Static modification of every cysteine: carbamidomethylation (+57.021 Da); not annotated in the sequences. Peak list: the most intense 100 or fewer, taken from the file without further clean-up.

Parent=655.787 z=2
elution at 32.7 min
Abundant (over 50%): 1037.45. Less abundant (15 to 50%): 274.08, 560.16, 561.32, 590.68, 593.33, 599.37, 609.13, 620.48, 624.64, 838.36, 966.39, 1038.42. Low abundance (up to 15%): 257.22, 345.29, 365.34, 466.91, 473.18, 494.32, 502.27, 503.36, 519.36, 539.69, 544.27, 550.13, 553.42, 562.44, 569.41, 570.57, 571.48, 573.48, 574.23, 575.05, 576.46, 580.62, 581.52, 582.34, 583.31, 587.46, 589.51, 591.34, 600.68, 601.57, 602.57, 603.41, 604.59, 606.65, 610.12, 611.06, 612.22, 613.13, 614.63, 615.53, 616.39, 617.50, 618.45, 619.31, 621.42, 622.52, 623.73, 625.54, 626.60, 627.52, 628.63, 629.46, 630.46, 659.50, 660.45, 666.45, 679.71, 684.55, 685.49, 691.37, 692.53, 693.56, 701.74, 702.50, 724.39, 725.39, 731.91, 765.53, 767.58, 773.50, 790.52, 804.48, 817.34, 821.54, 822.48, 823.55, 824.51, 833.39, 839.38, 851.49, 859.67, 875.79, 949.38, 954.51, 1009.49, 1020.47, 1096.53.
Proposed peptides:
* LCAQNDDEFAK (99%)
Calculated mass: 1309.5609 Da
Share of listed intensity explained: 36%
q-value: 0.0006
Stretches of unproven order: F9-K11
Assigned peaks:
b2+	274.08
b3+	345.29
y3+	365.34
b4+	473.18
y4+	494.32
b5+	587.46
y10++	599.37
y5+	609.13
y5+ iso1	610.12
y6+	724.39
y6+ iso1	725.39
b7+	817.34
y7+	838.36
y7+ iso1	839.38
y8-NH3+	949.38
y8+	966.39
y9-NH3+	1020.47
y9+	1037.45
y9+ iso1	1038.42

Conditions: The origin of the sample is Drosophila melanogaster. Recorded for this sample: material: brain (adult neurons); genotype: elavGS-driven polyPR (90-100 repeats) with GSTAP tag; treatment: bait: polyPR; extract: tandem affinity purification (GSTAP). Cleavage enzyme: trypsin. MS instrument: LTQ Orbitrap Velos | fragmentation: CID. Expect fragment mass errors of up to 0.5 m/z.